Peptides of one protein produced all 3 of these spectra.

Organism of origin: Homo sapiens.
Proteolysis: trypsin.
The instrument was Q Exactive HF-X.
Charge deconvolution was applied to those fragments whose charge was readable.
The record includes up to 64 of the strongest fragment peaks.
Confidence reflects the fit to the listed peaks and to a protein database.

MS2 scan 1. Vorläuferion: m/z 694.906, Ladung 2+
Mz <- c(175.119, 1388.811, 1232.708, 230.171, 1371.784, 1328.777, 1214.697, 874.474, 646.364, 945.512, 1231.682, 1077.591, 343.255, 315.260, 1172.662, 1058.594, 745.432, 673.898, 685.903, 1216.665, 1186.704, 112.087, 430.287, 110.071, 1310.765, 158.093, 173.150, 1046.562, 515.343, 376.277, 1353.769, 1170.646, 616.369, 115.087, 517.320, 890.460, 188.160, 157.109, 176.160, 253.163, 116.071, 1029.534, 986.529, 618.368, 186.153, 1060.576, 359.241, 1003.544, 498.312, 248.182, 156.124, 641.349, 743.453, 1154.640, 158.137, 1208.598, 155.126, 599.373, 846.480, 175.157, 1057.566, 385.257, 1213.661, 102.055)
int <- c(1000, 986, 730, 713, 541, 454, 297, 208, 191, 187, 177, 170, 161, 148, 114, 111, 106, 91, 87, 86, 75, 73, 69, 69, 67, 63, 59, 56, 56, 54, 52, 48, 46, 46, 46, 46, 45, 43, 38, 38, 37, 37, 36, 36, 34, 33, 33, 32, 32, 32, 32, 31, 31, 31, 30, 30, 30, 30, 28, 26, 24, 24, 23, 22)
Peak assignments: Imm-E at 102.055, Imm-R-NH3 at 112.087, y1-H2O at 157.109, y1-NH3 at 158.093, y1 at 175.119, cleaved tag at 230.171, a1 at 315.260, b1 at 343.255, b2 at 430.287, y4-NH3 at 498.312, y4 at 515.343, b3 at 517.320, a4 at 618.368, b4 at 646.364, prec-H2O²⁺ at 685.903, y6 at 743.453, b5 at 745.432, a6 at 846.480, b6 at 874.474, b7 at 945.512, y9-NH3 at 1029.534, y9 at 1046.562, b8 at 1058.594, a9 at 1186.704, b9 at 1214.697, prec at 1388.811
Ranking:
1. [TMT6plex]-LSSEVEALRR	confident, 99%

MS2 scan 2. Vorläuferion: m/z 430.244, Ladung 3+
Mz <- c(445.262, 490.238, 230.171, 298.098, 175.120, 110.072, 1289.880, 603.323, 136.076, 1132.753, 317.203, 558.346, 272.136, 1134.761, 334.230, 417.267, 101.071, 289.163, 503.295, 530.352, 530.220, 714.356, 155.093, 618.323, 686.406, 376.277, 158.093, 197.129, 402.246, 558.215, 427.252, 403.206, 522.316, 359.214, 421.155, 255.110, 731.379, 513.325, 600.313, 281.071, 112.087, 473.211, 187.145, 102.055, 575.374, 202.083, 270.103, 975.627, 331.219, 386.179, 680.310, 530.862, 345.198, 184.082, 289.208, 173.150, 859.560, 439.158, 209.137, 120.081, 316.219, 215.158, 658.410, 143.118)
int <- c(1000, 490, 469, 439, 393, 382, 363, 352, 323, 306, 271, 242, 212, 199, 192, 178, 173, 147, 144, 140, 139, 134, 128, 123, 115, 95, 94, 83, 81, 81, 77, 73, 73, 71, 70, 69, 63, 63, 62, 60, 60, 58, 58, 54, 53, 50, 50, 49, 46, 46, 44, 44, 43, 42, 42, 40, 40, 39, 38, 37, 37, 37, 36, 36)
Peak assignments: Imm-Q at 101.071, Imm-R-NH3 at 112.087, y1-NH3 at 158.093, y1 at 175.120, int. SN at 202.083, cleaved tag at 230.171, y2-NH3 at 272.136, y2 at 289.163, a1 at 289.208, b1 at 317.203, y3-NH3 at 386.179, y3 at 403.206, a2 at 417.267, b2-H2O at 427.252, b2 at 445.262, y4-NH3 at 473.211, y4 at 490.238, a3 at 530.352, b3 at 558.346, y5 at 603.323, a4 at 658.410, b4 at 686.406, y6-NH3 at 714.356, y6 at 731.379
Ranking:
1. [TMT6plex]-SQLQISNNR	confident, 99%

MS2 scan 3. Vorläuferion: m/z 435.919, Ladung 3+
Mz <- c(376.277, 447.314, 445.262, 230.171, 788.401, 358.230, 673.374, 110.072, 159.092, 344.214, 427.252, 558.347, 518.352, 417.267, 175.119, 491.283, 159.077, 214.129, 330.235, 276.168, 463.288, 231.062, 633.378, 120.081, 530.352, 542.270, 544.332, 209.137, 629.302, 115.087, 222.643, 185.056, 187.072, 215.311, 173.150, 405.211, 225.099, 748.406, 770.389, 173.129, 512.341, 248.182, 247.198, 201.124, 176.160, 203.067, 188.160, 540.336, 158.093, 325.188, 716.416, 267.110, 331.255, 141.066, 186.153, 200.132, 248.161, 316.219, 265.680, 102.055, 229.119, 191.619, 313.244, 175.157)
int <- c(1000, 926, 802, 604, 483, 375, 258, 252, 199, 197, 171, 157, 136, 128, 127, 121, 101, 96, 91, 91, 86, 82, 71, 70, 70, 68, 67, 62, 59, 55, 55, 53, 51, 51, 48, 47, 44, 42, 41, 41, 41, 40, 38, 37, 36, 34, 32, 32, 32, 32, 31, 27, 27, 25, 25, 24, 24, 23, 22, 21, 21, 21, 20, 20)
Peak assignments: int. DA-CO at 159.077, int. SL-CO at 173.129, int. DA at 187.072, int. SL at 201.124, int. DD-CO at 203.067, int. LD at 229.119, cleaved tag at 230.171, int. DD at 231.062, a1 at 330.235, b1 at 358.230, y1 at 376.277, a2 at 417.267, b2-H2O at 427.252, b2 at 445.262, y2 at 447.314, y3 at 518.352, a3 at 530.352, b3-H2O at 540.336, b3 at 558.347, y4 at 633.378, b4 at 673.374, y5 at 748.406, b5-H2O at 770.389, b5 at 788.401
Ranking:
1. [TMT6plex]-QSLDDAAK[TMT6plex]	confident, 99%

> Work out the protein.
Desmoplakin (DSP, P15924).